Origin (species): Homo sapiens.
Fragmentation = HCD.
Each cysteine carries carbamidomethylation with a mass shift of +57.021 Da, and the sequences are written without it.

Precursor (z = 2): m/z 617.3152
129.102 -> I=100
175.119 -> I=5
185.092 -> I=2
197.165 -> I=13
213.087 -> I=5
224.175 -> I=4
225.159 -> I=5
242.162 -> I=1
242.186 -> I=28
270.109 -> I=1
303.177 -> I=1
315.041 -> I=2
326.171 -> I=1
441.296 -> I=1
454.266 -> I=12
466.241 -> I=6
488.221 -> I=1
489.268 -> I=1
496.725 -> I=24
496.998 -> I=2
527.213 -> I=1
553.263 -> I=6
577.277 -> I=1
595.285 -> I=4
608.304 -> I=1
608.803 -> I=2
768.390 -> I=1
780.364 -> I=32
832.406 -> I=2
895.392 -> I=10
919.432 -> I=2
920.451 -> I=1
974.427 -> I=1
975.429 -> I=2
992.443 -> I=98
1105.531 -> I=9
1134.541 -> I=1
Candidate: KLPDGQEYQR
Confidence in the match: 0.99
Elemental formula: C53H84N16O18; Precursor mass error: +0.7 ppm; Intensity explained: 67%; Cleavages seen: 8 of 9; Species: Homo sapiens; Measured neutral mass: 1232.616 Da; Residues whose order the peaks leave open: G5-Q6
Fragment annotation: y1 175.12, PD-28 internal 185.09, PD internal 213.09, b2-18 224.18, b2-17 225.16, b2 242.19, PDG internal 270.11, y2 303.18, LPD internal 326.17, b4 454.27, y3 466.24, y8^2 496.73, PDGQE internal 527.21, y9^2 553.26, y4-18 577.28, y4 595.29, p-18^2 608.30, p-17^2 608.80, b7 768.39, y6 780.36, y7 895.39, y8-18 974.43, y8 992.44, y9 1105.53